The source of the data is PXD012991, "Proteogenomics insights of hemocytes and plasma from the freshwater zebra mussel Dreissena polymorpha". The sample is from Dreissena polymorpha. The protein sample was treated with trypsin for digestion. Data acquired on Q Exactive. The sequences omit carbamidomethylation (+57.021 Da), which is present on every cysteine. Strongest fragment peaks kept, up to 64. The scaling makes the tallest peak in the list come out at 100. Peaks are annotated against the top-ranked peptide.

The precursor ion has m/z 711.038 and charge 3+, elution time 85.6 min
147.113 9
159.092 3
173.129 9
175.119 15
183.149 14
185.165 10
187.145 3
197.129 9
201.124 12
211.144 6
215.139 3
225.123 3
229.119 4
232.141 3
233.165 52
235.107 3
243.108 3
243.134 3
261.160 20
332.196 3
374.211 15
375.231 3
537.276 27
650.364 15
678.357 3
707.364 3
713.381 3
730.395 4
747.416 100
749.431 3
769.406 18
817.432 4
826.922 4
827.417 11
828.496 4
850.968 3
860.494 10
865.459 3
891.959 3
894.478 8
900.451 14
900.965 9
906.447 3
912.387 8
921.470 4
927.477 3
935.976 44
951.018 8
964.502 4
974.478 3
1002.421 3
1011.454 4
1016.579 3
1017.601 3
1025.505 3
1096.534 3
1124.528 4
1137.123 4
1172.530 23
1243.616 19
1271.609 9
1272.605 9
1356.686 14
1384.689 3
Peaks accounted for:
175.119  y1 +R
232.141  y2 +G
537.276  y5 +GFT
650.364  y6 +L
747.416  y7 +P
374.211  y7++
860.494  y8 +L
1016.579  y10 +GV
826.922  y17++
900.451  y18++ +F
935.976  y19++ +A
261.160  b2 +FI
332.196  b3 +A
1002.421  b10
1172.530  b12 +LG
1271.609  b13 +V
1384.689  b14 +L
730.395  y7-NH3
927.477  y19-NH3++
233.165  a2
1243.616  a13
1356.686  a14
183.149  internal LP-CO
187.145  internal TL-CO
197.129  internal TL-H2O
211.144  internal LP
215.139  internal TL
1272.605  b13 13C
Proposed peptide: FIAFDNGGGTLGVLPLGFTGR with a sodium ion in place of a proton (+21.982 Da) (unlocalised) 90%
Organism: Dreissena polymorpha